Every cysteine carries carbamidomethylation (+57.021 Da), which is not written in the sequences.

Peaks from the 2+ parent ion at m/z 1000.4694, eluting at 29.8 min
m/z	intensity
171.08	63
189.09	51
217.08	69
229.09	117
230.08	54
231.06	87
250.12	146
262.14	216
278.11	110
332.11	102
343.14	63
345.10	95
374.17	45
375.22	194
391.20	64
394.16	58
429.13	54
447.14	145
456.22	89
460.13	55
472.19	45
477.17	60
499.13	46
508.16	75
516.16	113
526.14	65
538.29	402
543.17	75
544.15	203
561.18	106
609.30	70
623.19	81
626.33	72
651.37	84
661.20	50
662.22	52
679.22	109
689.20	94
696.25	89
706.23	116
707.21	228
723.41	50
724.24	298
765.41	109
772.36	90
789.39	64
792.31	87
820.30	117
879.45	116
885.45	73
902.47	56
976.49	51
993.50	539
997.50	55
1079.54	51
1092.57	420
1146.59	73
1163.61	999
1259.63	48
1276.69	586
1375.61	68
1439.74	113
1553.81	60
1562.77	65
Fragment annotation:
189.09 → a2
217.08 → b2
229.09 → int NN
230.08 → int DN
231.06 → int DD
250.12 → int NY-CO
262.14 → y2
278.11 → int NY
332.11 → b3
343.14 → int NNN
345.10 → int DDN
375.22 → y3
391.20 → int NYI
429.13 → b4-H2O
447.14 → b4
456.22 → int NNNL
460.13 → int DDDN
538.29 → y4
543.17 → b5-H2O
544.15 → b5-NH3
561.18 → b5
651.37 → y5
696.25 → a6
706.23 → b6-H2O
707.21 → b6-NH3
724.24 → b6
765.41 → y6
820.30 → b7-NH3
879.45 → y7
976.49 → y8-NH3
993.50 → y8
1092.57 → y9
1146.59 → y10-NH3
1163.61 → y10
1276.69 → y11
1439.74 → y12
1553.81 → y13
Candidates, best first:
#1 TDDDNYIAVNNNLYLDK	99%
Modified residues: none; Share of listed intensity explained: 78%; Bonds covered: 14 of 16; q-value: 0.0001; Precursor neutral mass: 1998.924 Da; Residues whose order the peaks leave open: T1-D2, D16-K17

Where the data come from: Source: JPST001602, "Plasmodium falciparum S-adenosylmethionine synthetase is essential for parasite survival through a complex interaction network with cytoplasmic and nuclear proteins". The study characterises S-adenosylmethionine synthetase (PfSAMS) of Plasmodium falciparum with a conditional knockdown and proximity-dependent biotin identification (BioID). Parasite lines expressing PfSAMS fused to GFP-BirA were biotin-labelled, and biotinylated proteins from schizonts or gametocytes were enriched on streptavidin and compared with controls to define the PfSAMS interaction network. Recorded for this sample: organism: Plasmodium falciparum; strain: NF54; extract: streptavidin pull-down of biotinylated proteins; method: nanoLC-MS/MS Orbitrap Exploris 480 DDA positive mode. enzyme=trypsin. The method of fragmentation was HCD.